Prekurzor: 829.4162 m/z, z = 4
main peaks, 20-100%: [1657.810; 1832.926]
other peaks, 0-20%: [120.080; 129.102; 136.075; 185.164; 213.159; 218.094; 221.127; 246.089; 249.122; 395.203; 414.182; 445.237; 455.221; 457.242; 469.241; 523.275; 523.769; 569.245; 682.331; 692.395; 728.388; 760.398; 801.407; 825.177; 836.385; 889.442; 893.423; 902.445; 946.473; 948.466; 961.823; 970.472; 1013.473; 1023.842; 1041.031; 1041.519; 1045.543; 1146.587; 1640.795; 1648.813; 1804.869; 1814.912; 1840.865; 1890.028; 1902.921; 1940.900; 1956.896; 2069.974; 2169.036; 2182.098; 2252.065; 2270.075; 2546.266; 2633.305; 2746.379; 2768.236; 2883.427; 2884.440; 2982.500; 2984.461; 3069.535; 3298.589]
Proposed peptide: NMSVHLSPC[Carbamidomethyl]FRDVQIGDIVTVGEC[Carbamidomethyl]RPLSK
Match confidence: very strong
Molecular formula: C141H232N42O44S3; Precursor mass error: -0.4 ppm; Bond coverage: 14 of 28; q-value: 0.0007; Measured neutral mass: 3313.636 Da; Residues the ladder does not order: N1-M2, P8-Q14, I15-D17, C24-K29
Interpreted peaks: [(120.080, "imm. F"), (129.102, "y1-H2O"), (218.094, "a2"), (246.089, "b2"), (414.182, "b4-H2O"), (523.275, "y9^2"), (569.245, "b5"), (682.331, "b6"), (728.388, "y13-H2O^2"), (760.398, "y6"), (836.385, "b14^2"), (889.442, "y7"), (946.473, "y8"), (961.823, "y25^3"), (1023.842, "y27^3"), (1045.543, "y9"), (1146.587, "y10"), (1657.810, "parent^2"), (1956.896, "b17"), (2069.974, "b18"), (2169.036, "b19"), (2252.065, "b20-H2O"), (2270.075, "b20"), (2546.266, "y22"), (2633.305, "y23"), (2746.379, "y24"), (2883.427, "y25"), (2982.500, "y26"), (3069.535, "y27")]

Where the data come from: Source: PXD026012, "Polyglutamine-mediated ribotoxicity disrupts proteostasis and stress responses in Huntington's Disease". Organisms in this study: Homo sapiens and Mus musculus. The sample was digested using trypsin. These are deconvoluted peaks, so an ion of higher charge, the precursor included, can appear at its 1+ m/z.